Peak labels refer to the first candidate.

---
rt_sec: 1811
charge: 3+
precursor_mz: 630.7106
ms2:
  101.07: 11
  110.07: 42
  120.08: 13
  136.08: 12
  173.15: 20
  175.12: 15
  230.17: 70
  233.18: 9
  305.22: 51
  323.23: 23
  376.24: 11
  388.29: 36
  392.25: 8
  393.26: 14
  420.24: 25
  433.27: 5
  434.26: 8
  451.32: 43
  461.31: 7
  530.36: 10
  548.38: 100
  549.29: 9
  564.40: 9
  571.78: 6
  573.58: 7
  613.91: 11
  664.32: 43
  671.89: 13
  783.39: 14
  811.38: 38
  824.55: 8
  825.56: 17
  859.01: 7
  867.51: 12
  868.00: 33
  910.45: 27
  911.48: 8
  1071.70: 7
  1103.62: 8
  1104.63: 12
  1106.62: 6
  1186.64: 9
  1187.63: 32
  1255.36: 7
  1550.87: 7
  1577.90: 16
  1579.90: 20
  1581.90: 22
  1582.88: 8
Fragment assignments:
ion	m/z
y1 +K(tmtpro)	451.32
y2 +P	548.38
y5++ +FVK(tmtpro)	613.91
b1 +(tmtpro)-D	420.24
b2 +E	549.29
b3 +D	664.32
b4 +F	811.38
b5 +V	910.45
b6++ +K(tmtpro)	671.89
y2-H2O	530.36
a1	392.25
a4	783.39
immonium F	120.08
whole tag	305.22
Possible sequences:
1. (tmtpro)-DEDFVK(tmtpro)PK(tmtpro)	confident
Modifications: a TMTpro tag on the N-terminus, a TMTpro tag on K6 and a TMTpro tag on K8
Calculated monoisotopic mass: 1889.1080 Da
Mass error: +1.0 ppm
Intensity explained: 43%
Protein: NSFL1 cofactor p47 (Nsfl1c, Q9CZ44)
Protein positions: 240-247
Protein's organism: Mus musculus
Measured neutral mass: 1889.110 Da
Residues whose order the peaks leave open: none

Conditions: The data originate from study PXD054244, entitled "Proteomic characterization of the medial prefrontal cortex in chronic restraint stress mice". The sample was prepared from Mus musculus. The sample: material: medial prefrontal cortex. The protein sample was treated with trypsin for digestion. Instrument of acquisition: Orbitrap Fusion Lumos.